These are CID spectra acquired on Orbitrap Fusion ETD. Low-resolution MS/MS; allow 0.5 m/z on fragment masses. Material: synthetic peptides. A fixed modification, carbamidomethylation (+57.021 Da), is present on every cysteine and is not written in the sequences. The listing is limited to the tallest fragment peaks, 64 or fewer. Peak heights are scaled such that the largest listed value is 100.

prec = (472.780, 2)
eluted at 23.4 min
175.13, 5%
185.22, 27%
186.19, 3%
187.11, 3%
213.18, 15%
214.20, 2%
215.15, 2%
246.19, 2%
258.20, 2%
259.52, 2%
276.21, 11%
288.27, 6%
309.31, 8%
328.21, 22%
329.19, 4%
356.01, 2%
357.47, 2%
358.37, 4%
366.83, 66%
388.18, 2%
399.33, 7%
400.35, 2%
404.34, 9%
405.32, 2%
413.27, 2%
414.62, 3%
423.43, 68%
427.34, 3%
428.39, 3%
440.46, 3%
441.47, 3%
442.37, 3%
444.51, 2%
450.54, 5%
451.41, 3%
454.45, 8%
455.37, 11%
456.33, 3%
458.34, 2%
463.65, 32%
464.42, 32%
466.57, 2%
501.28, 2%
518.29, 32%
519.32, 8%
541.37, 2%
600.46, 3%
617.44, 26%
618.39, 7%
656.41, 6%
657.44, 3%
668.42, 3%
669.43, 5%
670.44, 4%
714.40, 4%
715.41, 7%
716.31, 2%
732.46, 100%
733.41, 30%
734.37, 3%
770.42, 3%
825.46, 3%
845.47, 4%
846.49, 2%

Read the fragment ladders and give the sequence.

Taking the precursor at m/z 472.780 with its charge of 2+, we get a neutral mass of 943.545 Da.

y series (read from the C-terminus; start 19.018, water plus a proton):
y1 175.13: +156.11 = R
y2 276.21: +101.08 = T
y3 404.34: +128.13 = K/Q
y4 518.29: +113.95 = N
y5 617.44: +99.15 = V
y6 732.46: +115.02 = D
y7 845.47: +113.01 = L/I
Mass difference, last y ion to MH+: 99.08 = V

The b-ion series, read from the N-terminus, with a start of 1.007 (one proton):
b2 213.18: +212.17 = a gap consistent with D + P, or L/I + V
b3 328.21: +115.03 = D
b4 427.34: +99.13 = V
b5 541.37: +114.03 = N
b6 669.43: +128.06 = K/Q
b7 770.42: +100.99 = T
Delta (MH+ - H2O - last b): 156.12 = R

Calculated mass 943.545 Da; matched peptide VLDVNKTR. The steps do not tell L from I or K from Q, so the letters chosen there are not shown by the ladders.

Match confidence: 99%
Peak assignments: y1 = 175.13 | a2 = 185.22 | b2 = 213.18 | y2-H2O = 258.20 | y2 = 276.21 | y5²⁺ = 309.31 | b3 = 328.21 | y6²⁺ = 366.83 | a4 = 399.33 | y3 = 404.34 | y3 iso1 = 405.32 | y7²⁺ = 423.43 | b4 = 427.34 | parent-H2O²⁺ = 463.65 | y4-NH3 = 501.28 | y4 = 518.29 | y4 iso1 = 519.32 | b5 = 541.37 | y5-NH3 = 600.46 | y5 = 617.44 | y5 iso1 = 618.39 | b6 = 669.43 | y6-H2O = 714.40 | y6-NH3 = 715.41 | y6-NH3 iso1 = 716.31 | y6 = 732.46 | y6 iso1 = 733.41 | b7 = 770.42 | y7 = 845.47 | y7 iso1 = 846.49